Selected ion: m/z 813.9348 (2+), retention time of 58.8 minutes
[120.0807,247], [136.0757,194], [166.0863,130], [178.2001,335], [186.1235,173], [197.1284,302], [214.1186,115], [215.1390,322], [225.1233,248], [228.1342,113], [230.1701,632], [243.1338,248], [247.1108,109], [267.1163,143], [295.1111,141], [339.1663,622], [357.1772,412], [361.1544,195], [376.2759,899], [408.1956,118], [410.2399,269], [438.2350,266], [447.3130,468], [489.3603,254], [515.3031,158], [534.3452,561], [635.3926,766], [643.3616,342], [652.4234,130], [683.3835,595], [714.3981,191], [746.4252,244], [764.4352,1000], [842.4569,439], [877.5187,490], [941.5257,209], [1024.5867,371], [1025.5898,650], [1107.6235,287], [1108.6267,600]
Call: ELNVM[+15.9949]FIETSAK[+229.1629]
Match confidence: confident
Modifications: oxidation on M5 and a TMT 6/10/11-plex tag on K12
Calculated mass: 1625.8537 Da
Precursor mass error: +0.8 ppm
Share of listed intensity explained: 66%
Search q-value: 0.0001
Protein's organism: Mus musculus
Order taken from the database: E1-L2, V4-M5
Annotated peaks: 764.4352 y5, 376.2759 y1, 635.3926 y4, 230.1701 intact tag, 339.1663 b3-H2O, 534.3452 y3, 877.5187 y6, 447.3130 y2, 357.1772 b3, 1024.5867 y7, 215.1390 a2, 1107.6235 y8-CH4SO, 438.2350 b4-H2O, 225.1233 b2-H2O, 243.1338 b2, 120.0807 Imm-F, 746.4252 y5-H2O, 361.1544 int(NVM[+15.9949]), 186.1235 int(NV-CO), 267.1163 int(M[+15.9949]F-CO), 295.1111 int(M[+15.9949]F), 408.1956 int(M[+15.9949]FI), 214.1186 int(NV), 228.1342 int(LN), 247.1108 int(VM[+15.9949])

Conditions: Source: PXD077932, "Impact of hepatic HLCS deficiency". The sample was sourced from Mus musculus. enzyme=trypsin. Instrument: Orbitrap Fusion Lumos, HCD.